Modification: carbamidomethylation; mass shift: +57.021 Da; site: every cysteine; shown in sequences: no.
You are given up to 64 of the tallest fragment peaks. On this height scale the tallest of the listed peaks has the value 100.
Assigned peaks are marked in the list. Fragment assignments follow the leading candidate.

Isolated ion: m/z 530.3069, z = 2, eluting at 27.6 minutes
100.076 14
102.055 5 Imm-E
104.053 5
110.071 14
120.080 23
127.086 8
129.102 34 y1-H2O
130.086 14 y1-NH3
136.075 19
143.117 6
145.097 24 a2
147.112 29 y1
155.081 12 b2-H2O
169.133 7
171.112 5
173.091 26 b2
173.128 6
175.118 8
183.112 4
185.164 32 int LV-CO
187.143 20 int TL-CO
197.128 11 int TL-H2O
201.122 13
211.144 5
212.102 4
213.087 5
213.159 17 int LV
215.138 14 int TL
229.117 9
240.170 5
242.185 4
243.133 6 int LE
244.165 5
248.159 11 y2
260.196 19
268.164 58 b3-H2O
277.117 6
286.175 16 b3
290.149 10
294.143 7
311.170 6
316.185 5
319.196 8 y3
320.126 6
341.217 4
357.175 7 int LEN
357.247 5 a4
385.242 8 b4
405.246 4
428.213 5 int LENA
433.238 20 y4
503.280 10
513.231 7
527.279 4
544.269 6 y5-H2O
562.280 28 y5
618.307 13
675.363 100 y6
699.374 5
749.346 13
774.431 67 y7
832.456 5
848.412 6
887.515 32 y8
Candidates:
* ATLVLENATK [99%]
Molecular formula: C46H82N12O16; Precursor mass error: +2.0 ppm; Matched intensity: 67%; Cleavages seen: 8 of 9; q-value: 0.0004; Observed mass: 1058.599 Da; Peptide ends: one end was not made by the enzyme; Order not shown by the fragments: A1-T2

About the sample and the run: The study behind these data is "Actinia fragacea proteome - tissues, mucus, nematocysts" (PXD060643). Taxon: Actinia fragacea. The sample: extract: SDT buffer protein extract, trypsin digest. Cleaved with trypsin. What were the spectra measured on? Q Exactive HF.